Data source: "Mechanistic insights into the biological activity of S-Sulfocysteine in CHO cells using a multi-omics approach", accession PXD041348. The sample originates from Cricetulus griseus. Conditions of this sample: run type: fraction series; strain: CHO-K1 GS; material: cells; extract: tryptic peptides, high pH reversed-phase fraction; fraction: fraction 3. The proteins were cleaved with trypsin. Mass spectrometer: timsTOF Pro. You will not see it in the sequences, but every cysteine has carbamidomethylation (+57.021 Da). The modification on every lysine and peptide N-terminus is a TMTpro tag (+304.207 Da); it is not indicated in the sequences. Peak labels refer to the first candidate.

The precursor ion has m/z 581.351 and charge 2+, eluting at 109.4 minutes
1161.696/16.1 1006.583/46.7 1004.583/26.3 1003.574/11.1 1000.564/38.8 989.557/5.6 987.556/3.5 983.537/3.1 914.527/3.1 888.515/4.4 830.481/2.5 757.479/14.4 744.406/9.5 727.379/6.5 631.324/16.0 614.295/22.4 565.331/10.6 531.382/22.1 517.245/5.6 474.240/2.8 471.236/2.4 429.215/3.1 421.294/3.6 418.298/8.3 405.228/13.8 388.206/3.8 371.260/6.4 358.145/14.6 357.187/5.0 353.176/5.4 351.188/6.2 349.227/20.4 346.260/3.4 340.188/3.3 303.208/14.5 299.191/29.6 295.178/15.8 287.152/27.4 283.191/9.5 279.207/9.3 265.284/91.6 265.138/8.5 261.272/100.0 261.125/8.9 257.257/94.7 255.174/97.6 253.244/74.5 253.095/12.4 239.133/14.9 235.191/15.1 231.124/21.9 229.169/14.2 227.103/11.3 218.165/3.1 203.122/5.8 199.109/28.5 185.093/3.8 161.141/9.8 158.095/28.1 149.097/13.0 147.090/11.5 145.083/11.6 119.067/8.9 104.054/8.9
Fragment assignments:
405.228	y3 +MVR
631.324	y5 +PE
744.406	y6 +L
418.298	b1 +L
531.382	b2 +L
757.479	b4 +PE
888.515	b5 +M
158.095	y1-NH3
517.245	y4-NH3
614.295	y5-NH3
727.379	y6-NH3
1161.696	prec
104.054	M immonium
Assignment: LLPEMVR, 0.90
PTMs: only the fixed ones
Chemical formula: C46[13C]7H93N11[15N]2O13S
Calculated mass: 1160.6912 Da
Intensity explained: 15%
Cleavages seen: 4 of 6
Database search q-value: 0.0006
Measured neutral mass: 1160.687 Da
Order not fixed by the main ion series: P3-E4, V6-R7